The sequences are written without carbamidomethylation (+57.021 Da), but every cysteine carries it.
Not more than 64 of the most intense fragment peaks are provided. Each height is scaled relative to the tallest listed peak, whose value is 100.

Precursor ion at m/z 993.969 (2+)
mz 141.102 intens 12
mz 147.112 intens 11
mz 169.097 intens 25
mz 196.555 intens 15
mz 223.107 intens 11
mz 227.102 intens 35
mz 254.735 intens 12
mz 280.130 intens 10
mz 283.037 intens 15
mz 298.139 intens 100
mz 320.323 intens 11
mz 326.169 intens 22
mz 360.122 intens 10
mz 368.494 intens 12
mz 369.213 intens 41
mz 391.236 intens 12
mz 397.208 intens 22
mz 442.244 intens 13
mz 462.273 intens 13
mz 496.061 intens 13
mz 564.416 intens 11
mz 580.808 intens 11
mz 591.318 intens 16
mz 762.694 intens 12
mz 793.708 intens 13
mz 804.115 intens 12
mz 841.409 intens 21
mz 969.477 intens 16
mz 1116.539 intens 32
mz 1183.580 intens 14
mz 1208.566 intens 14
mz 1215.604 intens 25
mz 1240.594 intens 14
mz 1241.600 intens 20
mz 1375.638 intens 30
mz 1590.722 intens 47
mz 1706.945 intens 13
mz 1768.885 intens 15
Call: APEVSQCVFQSYEAMLK, very high, 99%
Modifications: only the fixed ones
Calculated mass: 1985.9227 Da
Neutral mass: 1985.923 Da
Marked peaks: 141.102 is a2, 147.112 is y1, 169.097 is b2, 227.102 is int PE, 280.130 is b3-H2O, 298.139 is b3, 326.169 is int PEV, 369.213 is a4, 391.236 is y3, 397.208 is b4, 462.273 is y4, 591.318 is y5, 841.409 is y7, 969.477 is y8, 1116.539 is y9, 1215.604 is y10, 1375.638 is y11, 1590.722 is y13

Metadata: Derived from Sparus aurata. Conditions of this sample: material: liver; trial: net handling; time: 45 days. Protease for the digest: trypsin. Measurements were performed with Q Exactive as the instrument.